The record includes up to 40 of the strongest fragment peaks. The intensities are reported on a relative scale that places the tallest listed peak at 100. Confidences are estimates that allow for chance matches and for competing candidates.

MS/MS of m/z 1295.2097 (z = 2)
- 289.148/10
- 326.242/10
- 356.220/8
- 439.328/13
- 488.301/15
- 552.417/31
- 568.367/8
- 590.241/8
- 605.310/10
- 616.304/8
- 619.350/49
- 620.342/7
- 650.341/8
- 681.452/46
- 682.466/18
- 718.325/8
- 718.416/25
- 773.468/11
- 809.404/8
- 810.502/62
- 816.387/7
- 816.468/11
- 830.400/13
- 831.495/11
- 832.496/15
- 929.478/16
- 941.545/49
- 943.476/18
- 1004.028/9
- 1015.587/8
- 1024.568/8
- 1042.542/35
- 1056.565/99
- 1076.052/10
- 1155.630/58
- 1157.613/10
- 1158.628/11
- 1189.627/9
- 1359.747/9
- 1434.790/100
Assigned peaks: 488.301 (y4+), 619.350 (y5+), 718.416 (y6+), 831.495 (y7+), 1434.790 (y12+), 1076.052 (y18++), 326.242 (b3+), 439.328 (b4+), 552.417 (b5+), 681.452 (b6+), 810.502 (b7+), 941.545 (b8+), 1056.565 (b9+), 1155.630 (b10+), 356.220 (internal LIE)
Putative peptide: IVLLIEEMDVPTELYLVMELVK - near certain
Mods: none
Formula: C120H201N23O35S2
Monoisotopic mass: 2588.4097 Da
Matched intensity: 67%
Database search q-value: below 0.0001
Protein: Serine/threonine-protein kinase DCLK1 (DCLK1, O15075)
Peptide ends: one end was not made by the enzyme
Order not shown by the fragments: I1-L3, P11-Y15, E19-K22

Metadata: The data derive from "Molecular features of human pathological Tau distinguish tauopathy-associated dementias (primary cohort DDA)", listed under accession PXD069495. Species sampled: Homo sapiens. Recorded for this sample: material: cerebral cortex; clinical group: chronic traumatic encephalopathy; extract: sarkosyl-insoluble fraction. Digest: trypsin. The mass spectrometer used for acquisition was timsTOF Pro.